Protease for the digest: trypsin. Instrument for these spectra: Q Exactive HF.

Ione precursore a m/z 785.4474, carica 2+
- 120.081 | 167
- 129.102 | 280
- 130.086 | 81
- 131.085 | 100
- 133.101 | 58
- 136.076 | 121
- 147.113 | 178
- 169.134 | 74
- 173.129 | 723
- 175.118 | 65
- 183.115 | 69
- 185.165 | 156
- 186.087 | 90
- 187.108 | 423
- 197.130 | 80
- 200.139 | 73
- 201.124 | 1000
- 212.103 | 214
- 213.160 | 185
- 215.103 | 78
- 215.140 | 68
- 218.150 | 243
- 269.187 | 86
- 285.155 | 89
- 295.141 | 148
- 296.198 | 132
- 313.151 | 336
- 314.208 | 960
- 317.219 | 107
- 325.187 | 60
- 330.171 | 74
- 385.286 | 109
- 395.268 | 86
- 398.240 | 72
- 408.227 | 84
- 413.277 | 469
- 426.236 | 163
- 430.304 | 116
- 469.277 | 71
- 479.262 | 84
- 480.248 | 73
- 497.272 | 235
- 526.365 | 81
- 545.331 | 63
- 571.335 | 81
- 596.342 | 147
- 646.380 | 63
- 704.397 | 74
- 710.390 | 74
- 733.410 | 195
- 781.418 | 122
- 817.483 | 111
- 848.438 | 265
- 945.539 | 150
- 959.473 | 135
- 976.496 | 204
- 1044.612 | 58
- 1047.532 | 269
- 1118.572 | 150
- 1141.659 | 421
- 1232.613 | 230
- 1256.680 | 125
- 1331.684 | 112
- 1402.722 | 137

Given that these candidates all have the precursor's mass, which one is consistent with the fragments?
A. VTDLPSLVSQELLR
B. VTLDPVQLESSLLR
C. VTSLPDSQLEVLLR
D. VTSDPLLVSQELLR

(B)
How many b and y ions does each candidate match? 5 for A, 10 for B, 2 for C and 2 for D.

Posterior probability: 99%
Annotated peaks: 173.13 -> a2 | 175.12 -> y1 | 183.12 -> b2-H2O | 201.12 -> b2 | 296.20 -> b3-H2O | 314.21 -> b3 | 325.19 -> internal PVQ | 571.34 -> y10++ | 704.40 -> y6 | 817.48 -> y7 | 945.54 -> y8 | 1044.61 -> y9 | 1141.66 -> y10 | 1256.68 -> y11